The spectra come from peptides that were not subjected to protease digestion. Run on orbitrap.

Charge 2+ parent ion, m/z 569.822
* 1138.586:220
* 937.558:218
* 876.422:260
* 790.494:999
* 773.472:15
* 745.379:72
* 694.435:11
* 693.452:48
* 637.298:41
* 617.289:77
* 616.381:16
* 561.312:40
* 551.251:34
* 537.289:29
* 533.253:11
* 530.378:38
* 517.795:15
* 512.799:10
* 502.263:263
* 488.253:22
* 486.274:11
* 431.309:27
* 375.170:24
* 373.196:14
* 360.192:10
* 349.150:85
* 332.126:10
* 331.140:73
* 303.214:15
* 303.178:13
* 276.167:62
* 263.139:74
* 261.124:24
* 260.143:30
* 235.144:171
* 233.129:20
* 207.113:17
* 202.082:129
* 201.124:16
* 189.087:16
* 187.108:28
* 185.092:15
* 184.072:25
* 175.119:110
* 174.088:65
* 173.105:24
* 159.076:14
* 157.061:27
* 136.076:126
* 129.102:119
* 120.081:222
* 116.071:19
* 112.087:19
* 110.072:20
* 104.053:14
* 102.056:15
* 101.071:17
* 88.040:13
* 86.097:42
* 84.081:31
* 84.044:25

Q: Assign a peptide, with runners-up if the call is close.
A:
  NSFPYVKKR - 0.99

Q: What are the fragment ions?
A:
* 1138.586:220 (?)
* 937.558:218 (y7)
* 876.422:260 (?)
* 790.494:999 (y6)
* 773.472:15 (y6-17)
* 745.379:72 (?)
* 694.435:11 (?)
* 693.452:48 (?)
* 637.298:41 (?)
* 617.289:77 (?)
* 616.381:16 (int. PYVKK)
* 561.312:40 (precursor-17^2)
* 551.251:34 (?)
* 537.289:29 (?)
* 533.253:11 (?)
* 530.378:38 (y4)
* 517.795:15 (?)
* 512.799:10 (y8^2)
* 502.263:263 (?)
* 488.253:22 (?)
* 486.274:11 (?)
* 431.309:27 (y3)
* 375.170:24 (?)
* 373.196:14 (?)
* 360.192:10 (int. PYV)
* 349.150:85 (b3)
* 332.126:10 (b3-17)
* 331.140:73 (b3-18)
* 303.214:15 (y2)
* 303.178:13 (?)
* 276.167:62 (?)
* 263.139:74 (?)
* 261.124:24 (int. PY)
* 260.143:30 (?)
* 235.144:171 (?)
* 233.129:20 (int. PY-28)
* 207.113:17 (?)
* 202.082:129 (b2)
* 201.124:16 (?)
* 189.087:16 (?)
* 187.108:28 (?)
* 185.092:15 (?)
* 184.072:25 (b2-18)
* 175.119:110 (y1)
* 174.088:65 (a2)
* 173.105:24 (?)
* 159.076:14 (?)
* 157.061:27 (?)
* 136.076:126 (Y immonium)
* 129.102:119 (?)
* 120.081:222 (F immonium)
* 116.071:19 (?)
* 112.087:19 (R-17 immonium)
* 110.072:20 (?)
* 104.053:14 (?)
* 102.056:15 (?)
* 101.071:17 (?)
* 88.040:13 (?)
* 86.097:42 (?)
* 84.081:31 (K-17 immonium)
* 84.044:25 (?)
Likely interfering peptide: YVMKDPETR [z=2] - b2 (263.139), y2 (276.167), y4 (502.263), y5 (617.289), b5 (637.298), y7 (876.422)